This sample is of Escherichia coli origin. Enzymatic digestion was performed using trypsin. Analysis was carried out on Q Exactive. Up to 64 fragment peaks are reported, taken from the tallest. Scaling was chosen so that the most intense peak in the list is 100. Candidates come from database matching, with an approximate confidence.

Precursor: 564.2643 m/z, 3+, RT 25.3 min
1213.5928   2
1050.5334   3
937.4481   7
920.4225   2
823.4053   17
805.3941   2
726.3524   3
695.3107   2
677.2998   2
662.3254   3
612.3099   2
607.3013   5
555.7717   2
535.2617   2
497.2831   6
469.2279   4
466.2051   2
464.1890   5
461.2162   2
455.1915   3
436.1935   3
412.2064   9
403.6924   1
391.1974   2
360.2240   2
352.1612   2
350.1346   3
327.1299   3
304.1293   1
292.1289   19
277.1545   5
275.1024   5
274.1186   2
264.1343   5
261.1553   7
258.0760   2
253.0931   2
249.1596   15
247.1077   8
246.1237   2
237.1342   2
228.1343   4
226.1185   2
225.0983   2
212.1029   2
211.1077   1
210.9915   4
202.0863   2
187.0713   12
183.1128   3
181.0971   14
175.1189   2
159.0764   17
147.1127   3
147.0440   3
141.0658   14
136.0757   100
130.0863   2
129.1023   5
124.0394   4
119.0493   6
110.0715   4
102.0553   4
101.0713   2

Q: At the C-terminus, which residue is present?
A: K, lysine.

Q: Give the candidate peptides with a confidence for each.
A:
- GEYQYLNPNDHVNK, 0.99

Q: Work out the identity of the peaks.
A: imm(Q) = 101.0713, imm(E) = 102.0553, imm(H) = 110.0715, y1-H2O = 129.1023, y1-NH3 = 130.0863, imm(Y) = 136.0757, y1 = 147.1127, a2 = 159.0764, b2 = 187.0713, NP internal = 212.1029, DH-CO internal = 225.0983, LN internal = 228.1343, HV internal = 237.1342, YL-CO internal = 249.1596, DH internal = 253.0931, y2 = 261.1553, YQ-CO internal = 264.1343, YL internal = 277.1545, YQ internal = 292.1289, PND internal = 327.1299, b3 = 350.1346, DHV internal = 352.1612, y3 = 360.2240, YLN internal = 391.1974, y7-NH3^2 = 403.6924, y7^2 = 412.2064, YQY internal = 455.1915, PNDH internal = 464.1890, NDHV internal = 466.2051, y8^2 = 469.2279, y4 = 497.2831, y10^2 = 607.3013, y5 = 612.3099, y11-H2O^2 = 662.3254, PNDHVN internal = 677.2998, y6 = 726.3524, y7-H2O = 805.3941, y7 = 823.4053, y8-NH3 = 920.4225, y8 = 937.4481, y9 = 1050.5334, y10 = 1213.5928

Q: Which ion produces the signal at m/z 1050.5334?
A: That peak, m/z 1050.5334, is y9: the last 9 residues (LNPNDHVNK), charge 1+.